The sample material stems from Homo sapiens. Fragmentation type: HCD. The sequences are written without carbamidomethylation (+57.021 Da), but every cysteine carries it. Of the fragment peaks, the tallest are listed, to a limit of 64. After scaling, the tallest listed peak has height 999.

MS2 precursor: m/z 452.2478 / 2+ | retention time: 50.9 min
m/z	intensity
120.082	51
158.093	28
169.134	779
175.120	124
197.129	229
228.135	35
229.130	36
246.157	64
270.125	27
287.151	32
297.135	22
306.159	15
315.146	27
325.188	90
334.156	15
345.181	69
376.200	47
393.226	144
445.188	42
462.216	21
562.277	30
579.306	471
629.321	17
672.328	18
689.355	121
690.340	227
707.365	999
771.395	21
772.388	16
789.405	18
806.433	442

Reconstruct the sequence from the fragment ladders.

The precursor at m/z 452.2478 with charge 2+ has a neutral mass of 902.481 Da.

Reading the y ions from the C-terminus, with water plus a proton (19.018) as the start:
y1 175.120: +156.102 = R
y2 246.157: +71.037 = A
y3 393.226: +147.069 = F
y4 579.306: +186.080 = W
y5 707.365: +128.059 = Q
y6 806.433: +99.068 = V
Final y -> MH+: 97.06 = P

Take a proton (1.007) as the start and read the b series from the N-terminus:
b2 197.129: +196.122 = possibly P + V
b3 325.188: +128.059 = Q

Sequence matched: PVQWFAR (theoretical mass 902.476 Da).

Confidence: very high
Annotated peaks: imm F 120.082 | y1-NH3 158.093 | a2 169.134 | y1 175.120 | b2 197.129 | int VQ 228.135 | y2-NH3 229.130 | y2 246.157 | int QW-CO 287.151 | int WF-CO 306.159 | int QW 315.146 | b3 325.188 | int WF 334.156 | y3-NH3 376.200 | y3 393.226 | int QWF 462.216 | y4-NH3 562.277 | y4 579.306 | y5-NH3 690.340 | y5 707.365 | y6-NH3 789.405 | y6 806.433